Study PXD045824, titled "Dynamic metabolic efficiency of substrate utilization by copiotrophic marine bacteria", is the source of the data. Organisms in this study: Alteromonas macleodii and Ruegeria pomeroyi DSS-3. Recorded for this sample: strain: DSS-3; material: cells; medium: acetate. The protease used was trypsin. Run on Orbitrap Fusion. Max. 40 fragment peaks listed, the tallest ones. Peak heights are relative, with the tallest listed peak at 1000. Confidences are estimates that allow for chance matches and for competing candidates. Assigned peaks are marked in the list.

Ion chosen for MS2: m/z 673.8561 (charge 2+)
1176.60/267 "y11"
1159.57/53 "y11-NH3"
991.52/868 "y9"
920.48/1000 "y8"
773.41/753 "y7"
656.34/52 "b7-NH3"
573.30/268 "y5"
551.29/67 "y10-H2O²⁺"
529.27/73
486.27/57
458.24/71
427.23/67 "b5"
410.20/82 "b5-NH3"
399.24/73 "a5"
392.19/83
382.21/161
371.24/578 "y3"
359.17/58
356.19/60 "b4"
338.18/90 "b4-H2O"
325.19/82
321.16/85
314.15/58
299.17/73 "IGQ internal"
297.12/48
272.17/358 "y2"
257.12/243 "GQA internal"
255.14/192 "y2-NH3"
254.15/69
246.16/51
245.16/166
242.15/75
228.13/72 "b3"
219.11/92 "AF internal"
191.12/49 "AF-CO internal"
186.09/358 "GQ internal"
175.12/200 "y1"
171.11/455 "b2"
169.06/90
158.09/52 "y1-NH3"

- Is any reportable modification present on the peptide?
  The answer is no.

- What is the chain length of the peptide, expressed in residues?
  Peptide length = 13 residues.

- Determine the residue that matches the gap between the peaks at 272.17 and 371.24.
  The two peaks differ by 99.07; this matches valine (V), residue mass 99.07.

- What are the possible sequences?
  GIGQAFVTSDVPR
Certainty: 99%

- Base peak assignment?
  The peak at m/z 920.48 is assigned to y8, which represents the last 8 residues (FVTSDVPR), charge 1+.

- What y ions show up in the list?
  y1, y2, y3, y5, y7, y8, y9 and y11.

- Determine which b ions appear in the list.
  b2, b3, b4 and b5.